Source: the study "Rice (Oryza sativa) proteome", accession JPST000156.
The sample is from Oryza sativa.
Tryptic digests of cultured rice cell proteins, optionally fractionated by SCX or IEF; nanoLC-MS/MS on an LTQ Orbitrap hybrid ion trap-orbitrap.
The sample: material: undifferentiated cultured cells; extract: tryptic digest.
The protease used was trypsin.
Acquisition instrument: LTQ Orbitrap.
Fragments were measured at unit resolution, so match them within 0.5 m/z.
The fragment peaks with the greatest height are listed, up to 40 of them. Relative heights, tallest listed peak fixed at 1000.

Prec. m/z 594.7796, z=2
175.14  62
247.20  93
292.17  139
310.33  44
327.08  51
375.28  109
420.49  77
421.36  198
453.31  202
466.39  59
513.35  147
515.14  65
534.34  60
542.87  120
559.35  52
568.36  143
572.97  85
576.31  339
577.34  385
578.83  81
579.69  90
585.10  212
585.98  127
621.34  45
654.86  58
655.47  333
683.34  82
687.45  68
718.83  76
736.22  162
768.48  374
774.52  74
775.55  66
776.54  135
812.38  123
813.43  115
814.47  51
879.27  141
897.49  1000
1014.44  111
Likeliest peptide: YKELSDYDR (0.99)
Formula: C52H77N13O19
Monoisotopic mass: 1187.5459 Da
Precursor mass error: -1.0 ppm
Explained intensity: 50%
Bonds covered: 7 of 8
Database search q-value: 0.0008
Source protein: Probable chromatin-remodeling complex ATPase chain (Os01g0367900, Q7G8Y3)
Observed mass: 1187.545 Da
Stretches of unproven order: Y7-D8
Ions assigned: 175.14 y(1)+, 292.17 b(2)+, 421.36 b(3)+, 453.31 y(3)+, 513.35 y(8)++, 534.34 b(4)+, 568.36 y(4)+, 621.34 b(5)+, 655.47 y(5)+, 736.22 b(6)+, 768.48 y(6)+, 897.49 y(7)+, 1014.44 b(8)+